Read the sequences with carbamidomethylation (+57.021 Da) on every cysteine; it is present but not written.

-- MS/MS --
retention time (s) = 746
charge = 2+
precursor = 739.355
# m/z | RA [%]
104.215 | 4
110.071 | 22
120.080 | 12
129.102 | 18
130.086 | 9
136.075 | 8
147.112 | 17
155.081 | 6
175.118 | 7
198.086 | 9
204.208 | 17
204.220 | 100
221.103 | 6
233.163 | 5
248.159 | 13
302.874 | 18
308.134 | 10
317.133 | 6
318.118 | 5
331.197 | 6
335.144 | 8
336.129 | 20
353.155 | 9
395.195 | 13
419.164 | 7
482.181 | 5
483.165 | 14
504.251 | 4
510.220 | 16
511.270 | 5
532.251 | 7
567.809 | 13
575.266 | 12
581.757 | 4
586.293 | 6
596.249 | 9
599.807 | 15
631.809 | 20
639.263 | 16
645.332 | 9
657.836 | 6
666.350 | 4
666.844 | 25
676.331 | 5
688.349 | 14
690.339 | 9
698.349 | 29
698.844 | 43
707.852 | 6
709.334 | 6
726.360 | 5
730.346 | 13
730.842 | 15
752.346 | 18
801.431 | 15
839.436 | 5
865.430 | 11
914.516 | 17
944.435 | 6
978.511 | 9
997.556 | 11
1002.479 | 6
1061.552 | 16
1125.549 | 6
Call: QSHM(ox)LLIEDM(ox)TK, high, 99%
Modified residues: oxidation on M4 and oxidation on M10 | Molecular formula: C61H104N16O22S2 | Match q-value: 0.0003 | Organism: Mus musculus | Measured neutral mass: 1476.695 Da | Residues the ladder does not order: Q1-S2
Matched peaks: Imm-H at 110.07 | y1-H2O at 129.10 | y1-NH3 at 130.09 | y1 at 147.11 | b2-H2O at 198.09 | y2 at 248.16 | y3-CH4SO at 331.20 | b3-H2O at 335.14 | b3-NH3 at 336.13 | b3 at 353.16 | y3 at 395.20 | b4-H2O at 482.18 | b4-NH3 at 483.17 | y4 at 510.22 | int. HM(ox)LL at 511.27 | y5-CH4SO at 575.27 | b5-NH3 at 596.25 | y10-CH4SO 2+ at 599.81 | y10 2+ at 631.81 | y5 at 639.26 | y6-CH4SO at 688.35 | b6-NH3 at 709.33 | b6 at 726.36 | precursor-H2O 2+ at 730.35 | precursor-NH3 2+ at 730.84 | y6 at 752.35 | y7-CH4SO at 801.43 | b7 at 839.44 | y7 at 865.43 | y8-CH4SO at 914.52 | y8 at 978.51 | y9-CH4SO at 1061.55 | y9 at 1125.55

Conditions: The sample was taken from Mus musculus. Experimental condition: genotype: wild type; treatment: anti-MCCA antibody pull-down. enzyme=trypsin. Fragmentation was carried out by HCD, with Q Exactive as the instrument.